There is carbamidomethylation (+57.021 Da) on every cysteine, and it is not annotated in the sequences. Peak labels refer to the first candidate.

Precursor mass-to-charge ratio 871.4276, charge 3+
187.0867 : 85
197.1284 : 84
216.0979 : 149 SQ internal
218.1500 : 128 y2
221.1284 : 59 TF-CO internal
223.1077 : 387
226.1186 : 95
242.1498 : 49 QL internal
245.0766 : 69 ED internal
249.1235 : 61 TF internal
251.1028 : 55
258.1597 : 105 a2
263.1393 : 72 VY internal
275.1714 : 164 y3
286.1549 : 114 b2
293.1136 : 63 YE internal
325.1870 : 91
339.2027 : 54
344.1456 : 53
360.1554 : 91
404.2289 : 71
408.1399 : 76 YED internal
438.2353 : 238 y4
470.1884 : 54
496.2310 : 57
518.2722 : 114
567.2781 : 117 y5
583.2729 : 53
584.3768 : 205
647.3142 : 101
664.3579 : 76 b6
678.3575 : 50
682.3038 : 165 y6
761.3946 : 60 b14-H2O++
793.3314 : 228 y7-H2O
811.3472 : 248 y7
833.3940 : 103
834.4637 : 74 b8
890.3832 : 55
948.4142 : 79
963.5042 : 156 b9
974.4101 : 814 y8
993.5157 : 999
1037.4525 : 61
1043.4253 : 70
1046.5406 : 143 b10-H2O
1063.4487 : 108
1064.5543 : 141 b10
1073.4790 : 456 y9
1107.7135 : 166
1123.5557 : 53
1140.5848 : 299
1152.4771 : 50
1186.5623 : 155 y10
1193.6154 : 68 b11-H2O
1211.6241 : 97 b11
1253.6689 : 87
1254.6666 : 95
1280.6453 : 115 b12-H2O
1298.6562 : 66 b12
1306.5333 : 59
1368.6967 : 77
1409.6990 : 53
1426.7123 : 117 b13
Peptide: VWGALHGLETFSQLVYEDEYGAK
Match confidence: firm
Could also be: nothing close
Mods: none; Formula: C121H174N28O37; Monoisotopic mass: 2611.2595 Da; Precursor mass error: +0.6 ppm; Bond coverage: 16 of 22; Protein match: Beta-hexosaminidase (hexb, A0A8P4KP05); Protein positions: 164-186; Neutral mass: 2611.261 Da; Stretches of unproven order: V1-W2, G3-H6, G7-L8, A22-K23

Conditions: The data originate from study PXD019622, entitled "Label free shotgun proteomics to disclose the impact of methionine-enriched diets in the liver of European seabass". Species of origin: Dicentrarchus labrax. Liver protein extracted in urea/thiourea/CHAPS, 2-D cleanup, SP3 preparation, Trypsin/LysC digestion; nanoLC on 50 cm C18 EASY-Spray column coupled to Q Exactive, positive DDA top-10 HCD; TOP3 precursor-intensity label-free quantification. Sample details: material: liver; time: 85 days of feeding. Cleavage enzyme: trypsin. Measurements were performed with Q Exactive as the instrument.